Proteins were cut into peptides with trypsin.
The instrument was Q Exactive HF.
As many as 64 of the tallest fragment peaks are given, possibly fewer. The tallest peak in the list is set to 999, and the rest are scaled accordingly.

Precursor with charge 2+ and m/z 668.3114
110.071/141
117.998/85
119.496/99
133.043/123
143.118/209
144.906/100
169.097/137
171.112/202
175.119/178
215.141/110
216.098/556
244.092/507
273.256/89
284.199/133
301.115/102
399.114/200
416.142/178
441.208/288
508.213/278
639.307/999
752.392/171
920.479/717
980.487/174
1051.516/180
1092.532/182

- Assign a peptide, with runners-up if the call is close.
  NEGDPALPTHGDL [99%]

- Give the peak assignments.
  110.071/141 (imm H)
117.998/85 (unknown)
119.496/99 (unknown)
133.043/123 (unknown)
143.118/209 (unknown)
144.906/100 (unknown)
169.097/137 (internal PA)
171.112/202 (unknown)
175.119/178 (unknown)
215.141/110 (unknown)
216.098/556 (a2)
244.092/507 (b2)
273.256/89 (unknown)
284.199/133 (unknown)
301.115/102 (b3)
399.114/200 (b4-NH3)
416.142/178 (b4)
441.208/288 (y4)
508.213/278 (internal PTHGD)
639.307/999 (y6)
752.392/171 (y7)
920.479/717 (y9)
980.487/174 (unknown)
1051.516/180 (unknown)
1092.532/182 (y11)

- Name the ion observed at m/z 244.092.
  The signal at m/z 244.092 corresponds to b2, namely the first 2 residues (NE), charge 1+.

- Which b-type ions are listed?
  b2, b3 and b4.

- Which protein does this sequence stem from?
  G-protein coupled receptor 143 (GPR143, P51810), residues 392 to 404.

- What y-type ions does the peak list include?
  y4, y6, y7, y9 and y11.